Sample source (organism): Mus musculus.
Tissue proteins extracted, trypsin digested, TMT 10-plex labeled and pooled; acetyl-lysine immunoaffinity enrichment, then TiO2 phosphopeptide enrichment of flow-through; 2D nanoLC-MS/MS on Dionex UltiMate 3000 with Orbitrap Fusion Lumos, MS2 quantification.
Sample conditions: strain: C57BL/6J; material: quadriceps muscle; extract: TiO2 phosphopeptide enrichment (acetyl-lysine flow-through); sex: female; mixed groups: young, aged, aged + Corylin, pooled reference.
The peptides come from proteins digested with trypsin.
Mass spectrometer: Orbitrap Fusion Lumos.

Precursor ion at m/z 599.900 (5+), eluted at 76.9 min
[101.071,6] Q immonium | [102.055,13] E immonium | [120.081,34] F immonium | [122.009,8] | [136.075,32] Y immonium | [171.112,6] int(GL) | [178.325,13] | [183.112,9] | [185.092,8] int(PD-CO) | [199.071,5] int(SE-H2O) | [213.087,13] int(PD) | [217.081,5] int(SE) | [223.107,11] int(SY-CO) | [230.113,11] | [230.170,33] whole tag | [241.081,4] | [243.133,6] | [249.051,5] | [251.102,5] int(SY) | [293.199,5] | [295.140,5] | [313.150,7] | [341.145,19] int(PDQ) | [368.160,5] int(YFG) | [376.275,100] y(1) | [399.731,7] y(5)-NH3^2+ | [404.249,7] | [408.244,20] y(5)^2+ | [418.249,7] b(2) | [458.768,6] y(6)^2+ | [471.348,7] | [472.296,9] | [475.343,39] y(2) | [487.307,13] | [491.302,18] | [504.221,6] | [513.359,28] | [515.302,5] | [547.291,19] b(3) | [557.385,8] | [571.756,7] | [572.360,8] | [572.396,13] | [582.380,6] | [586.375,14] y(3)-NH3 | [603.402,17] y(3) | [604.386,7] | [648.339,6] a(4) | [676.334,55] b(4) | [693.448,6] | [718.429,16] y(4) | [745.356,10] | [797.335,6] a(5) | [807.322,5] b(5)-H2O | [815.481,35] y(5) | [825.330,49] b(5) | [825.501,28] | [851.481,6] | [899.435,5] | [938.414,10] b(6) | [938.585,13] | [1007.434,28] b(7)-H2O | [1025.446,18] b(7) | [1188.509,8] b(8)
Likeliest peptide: [+229.1629]-STEEC[+45.9877]LSYFGVSETTGLTPDQVK[+229.1629]
Chance of being right: 99%
Next best: n/a
PTMs: a TMT 6/10/11-plex tag on the N-terminus, methylthio (MMTS) blocking on C5 and a TMT 6/10/11-plex tag on K23
Calculated monoisotopic mass: 2994.4608 Da
Bonds covered: 13 of 22
Source protein: Sarcoplasmic/endoplasmic reticulum calcium ATPase 1 (Atp2a1, Q8R429)
Taxon: Mus musculus
Measured neutral mass: 2994.464 Da